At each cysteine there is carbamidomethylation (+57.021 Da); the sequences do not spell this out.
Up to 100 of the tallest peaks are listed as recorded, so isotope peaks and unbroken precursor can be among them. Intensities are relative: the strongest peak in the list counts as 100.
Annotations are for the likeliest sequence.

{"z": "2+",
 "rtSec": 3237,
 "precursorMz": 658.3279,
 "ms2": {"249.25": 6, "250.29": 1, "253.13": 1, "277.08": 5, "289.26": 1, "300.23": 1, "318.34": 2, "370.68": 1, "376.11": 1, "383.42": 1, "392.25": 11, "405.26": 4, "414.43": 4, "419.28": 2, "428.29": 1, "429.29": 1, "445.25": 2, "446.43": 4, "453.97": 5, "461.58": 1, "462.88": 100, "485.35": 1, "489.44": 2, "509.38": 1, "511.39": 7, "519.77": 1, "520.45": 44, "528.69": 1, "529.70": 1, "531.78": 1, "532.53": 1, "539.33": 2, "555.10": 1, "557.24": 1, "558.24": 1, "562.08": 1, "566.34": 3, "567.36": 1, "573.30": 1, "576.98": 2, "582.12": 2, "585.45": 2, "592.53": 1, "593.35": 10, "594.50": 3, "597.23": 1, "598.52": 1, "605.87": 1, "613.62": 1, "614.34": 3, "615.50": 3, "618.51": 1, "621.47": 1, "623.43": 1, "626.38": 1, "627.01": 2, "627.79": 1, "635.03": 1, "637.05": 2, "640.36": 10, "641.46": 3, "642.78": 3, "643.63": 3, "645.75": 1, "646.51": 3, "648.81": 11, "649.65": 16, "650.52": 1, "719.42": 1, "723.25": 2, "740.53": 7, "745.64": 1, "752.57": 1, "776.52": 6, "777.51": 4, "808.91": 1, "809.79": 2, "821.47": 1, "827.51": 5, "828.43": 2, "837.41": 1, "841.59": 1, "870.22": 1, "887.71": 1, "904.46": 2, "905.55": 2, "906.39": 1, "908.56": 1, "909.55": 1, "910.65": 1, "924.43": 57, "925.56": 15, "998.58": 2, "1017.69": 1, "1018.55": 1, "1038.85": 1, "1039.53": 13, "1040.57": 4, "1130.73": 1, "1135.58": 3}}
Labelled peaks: y7^2 462.88, y7 924.43, y8^2 520.45, precursor-H2O^2 649.65, y7 13C 925.56, y8 1039.53, b3 392.25, y4 593.35, y5 740.53, y8-H2O^2 511.39, a2 249.25, b2 277.08, y6 827.51, y6-H2O^2 405.26, y8 13C 1040.57, y6^2 414.43, y3 446.43, y4 13C 594.50, b4 489.44, y6 13C 828.43
Ranking:
1. YLDPSFFQHR[Label:13C(6)] - firm
Mods: a heavy SILAC label on R10
Theoretical neutral mass: 1314.6452 Da
Precursor error: -3.0 ppm
Intensity explained: 69%
Observed mass: 1314.641 Da
Order not fixed by the main ion series: Y1-L2, Q8-R10

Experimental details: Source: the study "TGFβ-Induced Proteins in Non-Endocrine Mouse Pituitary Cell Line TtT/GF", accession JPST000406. Material from Mus musculus was analysed. Experimental condition: strain: TtT/GF; material: cultured cells; silac mix: vehicle (light) and TGFβ (heavy); fraction: fraction 15. Digestion enzyme: trypsin. Mass spectrometer used: LTQ Orbitrap. Low-resolution MS/MS; allow 0.5 m/z on fragment masses.